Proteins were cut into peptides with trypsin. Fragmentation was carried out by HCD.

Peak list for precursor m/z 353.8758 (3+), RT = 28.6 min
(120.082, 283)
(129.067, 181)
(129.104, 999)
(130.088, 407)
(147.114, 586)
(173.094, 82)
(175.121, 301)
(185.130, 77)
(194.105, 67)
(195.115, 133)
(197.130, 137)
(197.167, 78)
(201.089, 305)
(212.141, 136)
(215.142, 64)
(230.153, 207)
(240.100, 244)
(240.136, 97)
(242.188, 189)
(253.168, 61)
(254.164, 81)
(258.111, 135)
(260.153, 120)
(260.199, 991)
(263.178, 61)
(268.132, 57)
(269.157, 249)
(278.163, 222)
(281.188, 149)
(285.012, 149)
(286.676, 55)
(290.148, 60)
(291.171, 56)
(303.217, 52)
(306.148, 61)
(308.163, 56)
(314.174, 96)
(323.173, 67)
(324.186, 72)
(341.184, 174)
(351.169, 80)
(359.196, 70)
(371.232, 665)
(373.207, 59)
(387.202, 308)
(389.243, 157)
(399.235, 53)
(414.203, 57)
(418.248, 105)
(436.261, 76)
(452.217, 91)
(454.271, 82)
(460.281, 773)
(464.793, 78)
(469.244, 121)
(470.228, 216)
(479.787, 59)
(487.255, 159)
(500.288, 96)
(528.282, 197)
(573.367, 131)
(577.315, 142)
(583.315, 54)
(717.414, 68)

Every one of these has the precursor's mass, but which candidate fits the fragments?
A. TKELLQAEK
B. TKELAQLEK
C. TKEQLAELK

Option: C; peptide: TKEQLAELK.

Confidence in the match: very strong
Peak assignments: {"147.114": "y1", "260.199": "y2", "389.243": "y3", "460.281": "y4", "573.367": "y5", "479.787": "y8^2", "230.153": "b2", "359.196": "b3", "487.255": "b4", "129.104": "y1-H2O", "130.088": "y1-NH3", "242.188": "y2-H2O", "371.232": "y3-H2O", "212.141": "b2-H2O", "341.184": "b3-H2O", "469.244": "b4-H2O", "470.228": "b4-NH3", "583.315": "b5-NH3", "173.094": "internal AE-CO", "185.130": "internal LA", "201.089": "internal AE", "240.100": "internal EQ-H2O", "258.111": "internal EQ", "314.174": "internal LAE"}